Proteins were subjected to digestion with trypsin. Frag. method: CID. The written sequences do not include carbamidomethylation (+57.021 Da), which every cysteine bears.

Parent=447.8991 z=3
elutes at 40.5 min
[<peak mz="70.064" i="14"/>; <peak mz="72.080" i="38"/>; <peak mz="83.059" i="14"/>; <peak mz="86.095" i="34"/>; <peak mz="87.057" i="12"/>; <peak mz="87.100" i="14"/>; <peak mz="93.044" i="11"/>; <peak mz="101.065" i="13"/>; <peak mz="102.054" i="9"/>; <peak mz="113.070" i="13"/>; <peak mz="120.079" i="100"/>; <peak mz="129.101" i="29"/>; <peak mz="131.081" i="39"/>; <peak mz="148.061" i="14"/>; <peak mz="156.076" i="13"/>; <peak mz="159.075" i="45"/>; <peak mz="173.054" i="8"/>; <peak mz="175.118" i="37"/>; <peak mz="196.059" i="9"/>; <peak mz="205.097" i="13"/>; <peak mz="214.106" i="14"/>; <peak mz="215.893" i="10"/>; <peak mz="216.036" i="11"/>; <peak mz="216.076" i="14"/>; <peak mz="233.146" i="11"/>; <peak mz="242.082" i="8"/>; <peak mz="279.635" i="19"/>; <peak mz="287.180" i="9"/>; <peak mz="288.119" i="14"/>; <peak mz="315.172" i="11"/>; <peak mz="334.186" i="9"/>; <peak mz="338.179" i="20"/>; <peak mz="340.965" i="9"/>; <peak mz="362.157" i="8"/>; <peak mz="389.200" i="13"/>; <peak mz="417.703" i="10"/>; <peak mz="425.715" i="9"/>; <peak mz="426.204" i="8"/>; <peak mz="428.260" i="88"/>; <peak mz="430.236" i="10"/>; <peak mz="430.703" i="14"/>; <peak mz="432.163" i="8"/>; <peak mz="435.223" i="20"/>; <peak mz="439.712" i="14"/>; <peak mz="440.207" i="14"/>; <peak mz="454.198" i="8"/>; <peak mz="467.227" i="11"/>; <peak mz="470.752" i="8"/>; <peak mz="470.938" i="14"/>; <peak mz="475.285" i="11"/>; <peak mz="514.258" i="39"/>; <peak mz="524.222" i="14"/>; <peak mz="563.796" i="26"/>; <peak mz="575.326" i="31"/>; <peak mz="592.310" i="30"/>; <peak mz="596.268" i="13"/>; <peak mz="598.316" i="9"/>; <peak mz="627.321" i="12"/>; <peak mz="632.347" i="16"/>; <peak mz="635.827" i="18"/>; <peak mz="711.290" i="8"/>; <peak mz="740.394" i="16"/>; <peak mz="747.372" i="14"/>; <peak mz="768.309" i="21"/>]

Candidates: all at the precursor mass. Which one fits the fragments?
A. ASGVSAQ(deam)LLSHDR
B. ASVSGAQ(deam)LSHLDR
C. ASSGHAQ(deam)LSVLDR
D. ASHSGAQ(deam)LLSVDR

ASGVSAQ(deam)LLSHDR (A).

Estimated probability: 98%
Ion assignments: {"175.118": "y1", "214.106": "y3²⁺", "627.321": "y5", "740.394": "y6", "435.223": "y7²⁺", "470.752": "y8²⁺", "514.258": "y9²⁺", "563.796": "y10²⁺", "592.310": "y11²⁺", "635.827": "y12²⁺", "159.075": "b2", "315.172": "b4", "205.097": "y3-H2O²⁺", "131.081": "a2", "288.119": "int(SAQ(deam))", "338.179": "int(LSH)", "72.080": "Imm-V", "86.095": "Imm-L/I"}